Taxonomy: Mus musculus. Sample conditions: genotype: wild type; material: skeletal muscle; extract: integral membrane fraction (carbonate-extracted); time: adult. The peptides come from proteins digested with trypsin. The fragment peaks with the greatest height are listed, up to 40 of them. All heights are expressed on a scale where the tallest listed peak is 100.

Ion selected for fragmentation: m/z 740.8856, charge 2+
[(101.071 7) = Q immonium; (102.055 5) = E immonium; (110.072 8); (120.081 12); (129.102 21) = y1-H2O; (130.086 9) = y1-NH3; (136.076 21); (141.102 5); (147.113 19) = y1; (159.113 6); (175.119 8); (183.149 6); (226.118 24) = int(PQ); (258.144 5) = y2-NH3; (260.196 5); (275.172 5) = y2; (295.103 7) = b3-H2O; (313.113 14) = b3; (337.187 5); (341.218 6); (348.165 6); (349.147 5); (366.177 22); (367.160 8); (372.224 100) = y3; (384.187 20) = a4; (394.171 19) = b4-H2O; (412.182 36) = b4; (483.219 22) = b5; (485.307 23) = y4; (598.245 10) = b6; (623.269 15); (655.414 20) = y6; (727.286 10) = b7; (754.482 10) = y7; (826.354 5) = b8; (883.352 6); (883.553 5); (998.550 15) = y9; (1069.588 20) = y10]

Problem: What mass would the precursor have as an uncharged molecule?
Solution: The calculation (m/z − 1.00728) × 2 returns 1479.757 Da.

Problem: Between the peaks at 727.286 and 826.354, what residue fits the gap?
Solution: The difference is 99.068, which corresponds to valine (V), residue mass 99.068.

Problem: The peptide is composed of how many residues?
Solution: Residue count: 14.

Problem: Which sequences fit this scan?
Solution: [Gln->pyro-Glu]-QNSVADEVGLLPQK [very high, 99%]

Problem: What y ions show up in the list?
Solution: y1, y2, y3, y4, y6, y7, y9 and y10.